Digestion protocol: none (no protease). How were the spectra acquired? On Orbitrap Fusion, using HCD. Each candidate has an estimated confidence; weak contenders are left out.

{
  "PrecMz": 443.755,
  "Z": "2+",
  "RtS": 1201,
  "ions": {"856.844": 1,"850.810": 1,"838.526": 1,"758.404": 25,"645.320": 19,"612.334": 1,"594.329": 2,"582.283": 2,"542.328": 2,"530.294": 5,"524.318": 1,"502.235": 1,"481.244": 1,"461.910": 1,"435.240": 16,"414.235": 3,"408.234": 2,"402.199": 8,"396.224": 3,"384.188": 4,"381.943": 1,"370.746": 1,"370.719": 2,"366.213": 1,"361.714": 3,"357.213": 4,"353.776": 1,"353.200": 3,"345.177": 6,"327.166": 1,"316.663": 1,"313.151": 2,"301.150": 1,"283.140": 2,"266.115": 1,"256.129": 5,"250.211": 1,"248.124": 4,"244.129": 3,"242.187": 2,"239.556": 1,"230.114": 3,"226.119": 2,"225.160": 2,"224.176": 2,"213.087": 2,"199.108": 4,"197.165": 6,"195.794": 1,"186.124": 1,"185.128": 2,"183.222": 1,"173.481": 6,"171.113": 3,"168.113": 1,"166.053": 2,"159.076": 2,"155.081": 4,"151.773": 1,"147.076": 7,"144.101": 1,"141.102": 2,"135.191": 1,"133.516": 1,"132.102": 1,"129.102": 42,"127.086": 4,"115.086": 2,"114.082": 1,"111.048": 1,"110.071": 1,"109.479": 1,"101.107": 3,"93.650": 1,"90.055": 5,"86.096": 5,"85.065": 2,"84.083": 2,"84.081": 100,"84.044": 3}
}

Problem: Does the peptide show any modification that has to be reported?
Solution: No, none to report.

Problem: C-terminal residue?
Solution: That is alanine (A).

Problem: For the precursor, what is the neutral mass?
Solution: Evaluating 2 × (m/z − 1.00728) gives 885.495 Da.

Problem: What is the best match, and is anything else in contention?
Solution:
1) KLDKGPTGA [99%]

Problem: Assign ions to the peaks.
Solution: 84.081: imm(K-NH3); 758.404: y8; 645.320: y7; 435.240: prec-NH3^2; 402.199: y5; 147.076: y2; 345.177: y4; 90.055: y1; 530.294: y6; 86.096: imm(L/I); 256.129: int GPT; 248.124: y3; 384.188: y5-H2O; 357.213: b3; 101.107: a1; 230.114: y3-H2O; 414.235: int LDKG; 361.714: b7-H2O^2; 370.719: b7^2; 242.187: b2; 313.151: int GPTG; 225.160: b2-NH3; 542.328: b5; 224.176: b2-H2O; 301.150: int DKG; 327.166: y4-H2O; 524.318: b5-H2O

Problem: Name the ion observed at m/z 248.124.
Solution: What appears at m/z 248.124 is y3, namely the last 3 residues (TGA), charge 1+.

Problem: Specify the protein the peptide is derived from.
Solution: Cyclin-T1 (CCNT1, O60563), residues 638 to 646.